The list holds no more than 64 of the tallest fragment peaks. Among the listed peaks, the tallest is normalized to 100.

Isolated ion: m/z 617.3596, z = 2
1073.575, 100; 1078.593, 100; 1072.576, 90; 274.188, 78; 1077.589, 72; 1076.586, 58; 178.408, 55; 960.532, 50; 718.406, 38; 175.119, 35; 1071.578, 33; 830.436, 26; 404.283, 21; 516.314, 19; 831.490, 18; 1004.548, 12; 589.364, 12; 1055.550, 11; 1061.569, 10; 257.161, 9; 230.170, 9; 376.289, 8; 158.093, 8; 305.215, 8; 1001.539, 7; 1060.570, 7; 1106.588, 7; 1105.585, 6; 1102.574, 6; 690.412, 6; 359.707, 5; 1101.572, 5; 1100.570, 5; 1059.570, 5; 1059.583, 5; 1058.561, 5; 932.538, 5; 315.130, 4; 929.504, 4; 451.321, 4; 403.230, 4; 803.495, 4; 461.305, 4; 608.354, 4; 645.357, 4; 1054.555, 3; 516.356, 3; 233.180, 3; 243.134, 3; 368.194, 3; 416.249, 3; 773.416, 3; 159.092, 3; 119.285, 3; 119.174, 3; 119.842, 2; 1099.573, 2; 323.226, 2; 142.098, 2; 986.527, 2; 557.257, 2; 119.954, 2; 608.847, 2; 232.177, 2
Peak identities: y1+ +R at 175.12 | y2+ +V at 274.19 | y3+ +E at 403.23 | y4+ +I at 516.31 | y5+ +E at 645.36 | y6+ +Q at 773.42 | y7+ +G at 830.44 | b1+ +[TMTpro]-V at 404.28 | b2+ +G at 461.31 | b3+ +Q at 589.36 | b4+ +E at 718.41 | b5+ +I at 831.49 | b6+ +E at 960.53 | y1-NH3+ at 158.09 | y2-NH3+ at 257.16 | a1+ at 376.29 | a4+ at 690.41 | a5+ at 803.50 | a6+ at 932.54 | parent-H2O++ at 608.35 | parent-NH3++ at 608.85 | internal GQE at 315.13 | cleaved tag at 305.22
Shortlist:
#1 [TMTpro]-VGQEIEVR - 99%
Molecular formula: C47[13C]7H93N13[15N]2O17; Calculated monoisotopic mass: 1232.7049 Da; Bond coverage: 7 of 7; Source protein: Eukaryotic translation initiation factor 2 subunit 3 (EIF2S3, P41091); Residues: 290-297; Taxon: Homo sapiens; Observed mass: 1232.705 Da; Stretches of unproven order: none

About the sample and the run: Sample origin: Homo sapiens. Sample conditions: strain: HCT116; material: cell lysate; extract: soluble fraction after 48-58 °C heat gradient; multiplexed treatments: water control, O-acetyl-ADP-ribose, ADP-ribose, nicotinamide, NAD, AMP (1 mM each). The digesting enzyme was trypsin. Data were collected with HCD fragmentation on Orbitrap Fusion Lumos.